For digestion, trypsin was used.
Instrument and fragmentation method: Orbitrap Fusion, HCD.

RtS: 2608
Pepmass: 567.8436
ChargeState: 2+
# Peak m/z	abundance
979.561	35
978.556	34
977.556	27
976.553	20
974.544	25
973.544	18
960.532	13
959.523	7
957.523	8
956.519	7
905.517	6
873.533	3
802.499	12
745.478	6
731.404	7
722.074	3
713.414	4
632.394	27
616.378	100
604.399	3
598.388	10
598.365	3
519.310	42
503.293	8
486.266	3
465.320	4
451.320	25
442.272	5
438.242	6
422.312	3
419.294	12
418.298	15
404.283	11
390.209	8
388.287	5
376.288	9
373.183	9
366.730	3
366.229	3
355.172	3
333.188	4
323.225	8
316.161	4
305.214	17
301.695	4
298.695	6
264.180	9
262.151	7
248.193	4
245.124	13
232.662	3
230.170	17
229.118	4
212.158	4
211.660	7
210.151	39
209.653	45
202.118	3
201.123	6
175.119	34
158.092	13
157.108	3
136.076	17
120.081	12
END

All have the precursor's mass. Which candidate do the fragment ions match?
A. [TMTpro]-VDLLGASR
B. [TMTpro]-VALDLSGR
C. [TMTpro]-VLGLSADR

Option: A; peptide: [TMTpro]-VDLLGASR. Counting the matched b and y ions gives 13 for A, 3 for B and 3 for C.

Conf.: 99%
Peaks accounted for: y1 at 175.12; y2 at 262.15; y3 at 333.19; y4 at 390.21; y5 at 503.29; y6 at 616.38; y7 at 731.40; b1 at 404.28; b2 at 519.31; b3 at 632.39; b4 at 745.48; b5 at 802.50; b6 at 873.53; y1-H2O at 157.11; y1-NH3 at 158.09; y2-NH3 at 245.12; y3-NH3 at 316.16; y4-NH3 at 373.18; y5-NH3 at 486.27; y6-H2O at 598.37; a1 at 376.29; a3 at 604.40; whole tag at 305.21